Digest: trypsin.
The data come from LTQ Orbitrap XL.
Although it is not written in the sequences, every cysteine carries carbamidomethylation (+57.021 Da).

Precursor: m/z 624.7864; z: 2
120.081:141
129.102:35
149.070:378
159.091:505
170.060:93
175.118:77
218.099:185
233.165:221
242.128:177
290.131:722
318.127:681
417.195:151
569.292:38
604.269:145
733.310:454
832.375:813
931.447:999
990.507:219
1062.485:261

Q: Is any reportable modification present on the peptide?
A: The answer is no.

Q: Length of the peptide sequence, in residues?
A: Residues: 10.

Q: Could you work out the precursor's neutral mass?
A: The value is 1247.558 Da, the product of (m/z − 1.00728) and 2.

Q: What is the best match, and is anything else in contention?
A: {"WMVVEEENGR": "99%"}

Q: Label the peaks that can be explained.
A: [(175.118, "y1"), (604.269, "y5"), (733.310, "y6"), (832.375, "y7"), (931.447, "y8"), (1062.485, "y9"), (318.127, "b2"), (417.195, "b3"), (290.131, "a2"), (159.091, "Imm-W")]

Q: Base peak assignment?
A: The signal at m/z 931.447 is annotated y8: the last 8 residues (VVEEENGR), charge 1+.

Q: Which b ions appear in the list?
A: b2 and b3.

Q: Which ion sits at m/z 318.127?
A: The peak at m/z 318.127 is assigned to b2, which represents the first 2 residues (WM), charge 1+.